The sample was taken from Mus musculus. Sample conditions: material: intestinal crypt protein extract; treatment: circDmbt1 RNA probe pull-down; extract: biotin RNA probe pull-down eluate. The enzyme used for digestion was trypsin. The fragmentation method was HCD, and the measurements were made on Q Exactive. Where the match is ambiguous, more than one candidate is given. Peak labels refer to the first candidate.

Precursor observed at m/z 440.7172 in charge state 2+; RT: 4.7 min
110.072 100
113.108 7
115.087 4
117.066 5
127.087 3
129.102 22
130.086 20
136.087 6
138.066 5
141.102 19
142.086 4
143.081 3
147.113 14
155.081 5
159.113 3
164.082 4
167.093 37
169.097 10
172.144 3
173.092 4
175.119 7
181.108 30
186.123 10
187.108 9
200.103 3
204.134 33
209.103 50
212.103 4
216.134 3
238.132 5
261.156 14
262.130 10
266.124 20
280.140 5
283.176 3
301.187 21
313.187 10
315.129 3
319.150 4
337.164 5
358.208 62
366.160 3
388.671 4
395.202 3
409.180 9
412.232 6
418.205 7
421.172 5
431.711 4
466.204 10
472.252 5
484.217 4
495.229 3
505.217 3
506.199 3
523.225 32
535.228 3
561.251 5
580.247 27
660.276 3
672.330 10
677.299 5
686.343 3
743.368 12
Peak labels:
ion	m/z
y1+ +K[Carbamidomethyl]	204.134
y2+ +G	261.156
y3+ +P	358.208
y4+ +N	472.252
y6+ +AE	672.330
y7+ +A	743.368
b2+ +HA	209.103
b3+ +A	280.140
b4+ +E	409.180
b5+ +N	523.225
b7+ +PG	677.299
y1-H2O+	186.123
y1-NH3+	187.108
b3-H2O+	262.130
b5-H2O+	505.217
b5-NH3+	506.199
b7-NH3+	660.276
a2+	181.108
a5+	495.229
precursor-H2O++	431.711
int(AA-CO)	115.087
int(PG-CO)	127.087
int(AA)	143.081
int(PG)	155.081
int(NP)	212.103
int(AEN)	315.129
imm(H)	110.072
Peptide: HAAENPGK[Carbamidomethyl]
Posterior probability: 0.25
Could also be: HAAE[Carbamidomethyl]NPGK 0.15